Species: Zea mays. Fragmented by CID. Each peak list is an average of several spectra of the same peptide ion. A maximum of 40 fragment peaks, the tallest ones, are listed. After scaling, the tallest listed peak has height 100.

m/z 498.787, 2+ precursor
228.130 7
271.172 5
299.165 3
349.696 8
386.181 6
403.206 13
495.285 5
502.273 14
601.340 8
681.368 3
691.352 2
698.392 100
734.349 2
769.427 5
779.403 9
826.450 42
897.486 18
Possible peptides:
1. VAGAPVVPMR: high, 99%
Modified residues: none | Elemental formula: C44H77N13O11S | Explained intensity: 95% | Bond coverage: 7 of 9
Fragment assignments: 698.39: y6; 826.45: y8; 897.49: y9; 502.27: y4; 403.21: y3; 349.70: y6^2; 601.34: y5; 228.13: b3; 386.18: y3-NH3; 271.17: a4; 495.29: b6; 769.43: y7; 299.17: b4; 681.37: y6-NH3